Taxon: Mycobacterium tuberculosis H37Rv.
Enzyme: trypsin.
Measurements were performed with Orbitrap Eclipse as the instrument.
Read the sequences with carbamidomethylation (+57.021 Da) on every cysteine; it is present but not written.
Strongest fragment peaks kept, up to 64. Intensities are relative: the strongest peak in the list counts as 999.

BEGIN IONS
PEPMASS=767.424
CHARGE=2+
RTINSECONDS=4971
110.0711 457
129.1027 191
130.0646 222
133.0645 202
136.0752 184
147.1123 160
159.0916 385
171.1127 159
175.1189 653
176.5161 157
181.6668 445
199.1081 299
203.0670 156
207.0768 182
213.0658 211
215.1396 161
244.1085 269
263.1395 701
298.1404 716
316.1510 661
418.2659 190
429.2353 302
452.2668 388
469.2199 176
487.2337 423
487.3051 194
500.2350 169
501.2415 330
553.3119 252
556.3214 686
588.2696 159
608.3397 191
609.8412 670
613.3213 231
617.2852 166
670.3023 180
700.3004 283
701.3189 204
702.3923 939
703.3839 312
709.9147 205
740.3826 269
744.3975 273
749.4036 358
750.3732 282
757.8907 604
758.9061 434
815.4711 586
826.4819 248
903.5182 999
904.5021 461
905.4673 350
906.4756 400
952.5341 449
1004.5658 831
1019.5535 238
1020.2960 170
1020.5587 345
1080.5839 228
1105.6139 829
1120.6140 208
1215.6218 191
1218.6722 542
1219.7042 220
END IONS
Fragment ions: {"110.0711": "imm H", "171.1127": "internal IG", "175.1189": "y_1", "203.0670": "b_2", "215.1396": "internal LT", "298.1404": "b_3-18", "316.1510": "b_3", "429.2353": "b_4", "452.2668": "y_8^2", "553.3119": "y_10^2", "556.3214": "y_5", "613.3213": "b_6-18", "709.9147": "y_13^2", "750.3732": "b_7-18", "758.9061": "precursor-17^2", "903.5182": "y_8", "1004.5658": "y_9", "1105.6139": "y_10"}
Matches:
1) DSLLTTHPLPNIGR (99%)
Modified residues: none
Explained intensity: 37%
Bonds covered: 8 of 13
Taxon: Mycobacterium tuberculosis
Observed mass: 1532.833 Da